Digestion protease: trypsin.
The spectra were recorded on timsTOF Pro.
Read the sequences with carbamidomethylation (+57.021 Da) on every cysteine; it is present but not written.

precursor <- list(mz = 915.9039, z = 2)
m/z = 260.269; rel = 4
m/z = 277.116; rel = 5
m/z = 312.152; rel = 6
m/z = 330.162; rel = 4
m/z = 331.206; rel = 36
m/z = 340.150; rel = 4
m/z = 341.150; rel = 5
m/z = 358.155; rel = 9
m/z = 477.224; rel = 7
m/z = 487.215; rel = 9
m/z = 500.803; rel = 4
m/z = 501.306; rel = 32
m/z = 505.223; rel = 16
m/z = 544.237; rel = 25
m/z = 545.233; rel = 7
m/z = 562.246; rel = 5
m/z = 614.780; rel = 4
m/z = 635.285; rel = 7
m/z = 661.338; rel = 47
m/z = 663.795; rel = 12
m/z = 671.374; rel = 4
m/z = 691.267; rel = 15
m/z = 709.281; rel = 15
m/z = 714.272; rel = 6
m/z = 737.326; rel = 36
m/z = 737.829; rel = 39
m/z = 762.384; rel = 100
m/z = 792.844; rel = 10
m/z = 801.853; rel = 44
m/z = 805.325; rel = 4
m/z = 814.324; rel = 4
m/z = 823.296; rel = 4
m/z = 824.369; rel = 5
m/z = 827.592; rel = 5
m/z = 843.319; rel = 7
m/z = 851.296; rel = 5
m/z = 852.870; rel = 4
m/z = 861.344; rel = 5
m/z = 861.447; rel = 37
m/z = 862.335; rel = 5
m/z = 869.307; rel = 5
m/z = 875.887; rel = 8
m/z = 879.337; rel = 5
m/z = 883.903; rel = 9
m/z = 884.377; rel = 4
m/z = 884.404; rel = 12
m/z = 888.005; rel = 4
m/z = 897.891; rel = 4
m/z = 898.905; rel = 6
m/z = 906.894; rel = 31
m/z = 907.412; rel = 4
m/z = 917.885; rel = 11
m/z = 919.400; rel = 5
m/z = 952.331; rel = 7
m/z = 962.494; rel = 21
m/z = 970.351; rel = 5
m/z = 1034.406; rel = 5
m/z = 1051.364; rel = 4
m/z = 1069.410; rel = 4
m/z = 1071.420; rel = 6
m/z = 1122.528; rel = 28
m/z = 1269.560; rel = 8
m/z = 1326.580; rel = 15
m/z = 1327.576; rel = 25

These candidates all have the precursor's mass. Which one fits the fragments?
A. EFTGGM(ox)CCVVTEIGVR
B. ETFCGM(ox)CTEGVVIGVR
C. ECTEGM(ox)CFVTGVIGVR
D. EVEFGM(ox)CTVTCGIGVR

Pick D, EVEFGM(ox)CTVTCGIGVR. Matched b and y ions per candidate: 2 for A, 1 for B, 1 for C and 19 for D.

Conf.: confident, 99%
Identified fragments:
762.384 → y7
661.338 → y6
801.853 → y14^2
737.829 → y13^2+i
861.447 → y8
331.206 → y3
737.326 → y13^2
501.306 → y5
906.894 → precursor-H2O^2
1122.528 → y10
544.237 → b5-H2O
962.494 → y9
505.223 → b4
709.281 → b6
1326.580 → y12
691.267 → b6-H2O
884.404 → precursor-CH4SO^2+i
663.795 → y12^2
792.844 → y14-H2O^2
358.155 → b3
487.215 → b4-H2O
883.903 → precursor-CH4SO^2
1269.560 → y11
635.285 → y11^2
952.331 → b8-H2O
851.296 → b7-H2O
562.246 → b5
277.116 → internal EF
869.307 → b7
970.351 → b8
340.150 → b3-H2O
330.162 → a3
1069.410 → b9